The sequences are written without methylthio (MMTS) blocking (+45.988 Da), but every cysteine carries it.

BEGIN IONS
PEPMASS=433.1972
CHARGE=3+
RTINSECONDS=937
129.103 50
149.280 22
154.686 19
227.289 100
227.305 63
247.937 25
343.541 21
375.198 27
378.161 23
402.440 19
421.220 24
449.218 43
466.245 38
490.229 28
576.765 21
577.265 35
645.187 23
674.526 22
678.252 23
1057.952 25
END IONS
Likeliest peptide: RYEQGSSDGGNK, probability 90%
Modifications: none
Calculated monoisotopic mass: 1296.5695 Da
Error: +0.2 ppm
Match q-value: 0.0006
Precursor neutral mass: 1296.570 Da
Explained peaks: 129.103 y1-H2O | 375.198 y4 | 421.220 a3 | 449.218 b3 | 490.229 y5 | 577.265 b4

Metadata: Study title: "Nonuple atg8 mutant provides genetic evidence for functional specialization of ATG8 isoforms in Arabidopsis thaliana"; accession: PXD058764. Organism of origin: Arabidopsis thaliana. Sample details: strain: Col-0; material: seedlings, 7-day-old; extract: streptavidin pull-down of biotinylated proteins, on-bead trypsin digest. The peptides result from digestion with trypsin. Precursors were fragmented using HCD; instrument: Orbitrap Exploris 480.